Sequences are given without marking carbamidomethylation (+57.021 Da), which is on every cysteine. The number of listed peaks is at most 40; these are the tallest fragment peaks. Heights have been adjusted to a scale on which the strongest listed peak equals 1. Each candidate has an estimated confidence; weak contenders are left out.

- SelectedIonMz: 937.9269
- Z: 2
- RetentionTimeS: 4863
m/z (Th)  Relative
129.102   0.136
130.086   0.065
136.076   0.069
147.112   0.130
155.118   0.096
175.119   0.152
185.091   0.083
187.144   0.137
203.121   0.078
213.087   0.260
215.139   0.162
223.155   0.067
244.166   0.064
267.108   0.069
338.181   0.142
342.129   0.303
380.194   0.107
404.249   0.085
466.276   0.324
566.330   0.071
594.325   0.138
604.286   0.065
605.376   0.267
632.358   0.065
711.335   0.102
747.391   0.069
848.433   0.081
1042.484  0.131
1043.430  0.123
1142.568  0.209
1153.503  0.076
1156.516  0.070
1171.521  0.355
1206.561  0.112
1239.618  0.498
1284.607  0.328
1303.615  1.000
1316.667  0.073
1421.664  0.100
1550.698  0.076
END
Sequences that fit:
  VMPDEPPNM[Oxidation]TDVEGSIK	strong
Chemical formula: C78H127N19O30S2
Error: -2.4 ppm
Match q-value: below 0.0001
From protein: Putative tropomodulin (G4VJX4)
Order taken from the database: V1-E5, P7-M9, V12-E13, G14-I16
Annotation: 129.102 y1-H2O | 130.086 y1-NH3 | 147.112 y1 | 203.121 a2 | 342.129 PDE internal | 404.249 y4 | 632.358 y6 | 747.391 y7 | 848.433 y8 | 1142.568 y11-CH4SO | 1206.561 y11 | 1239.618 y12-CH4SO | 1303.615 y12

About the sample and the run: The sample is from Schistosoma mansoni. Conditions of this sample: material: male posterior third (back end); time: adult, 45 days after mouse infection; sex: male. Proteolytic enzyme: trypsin.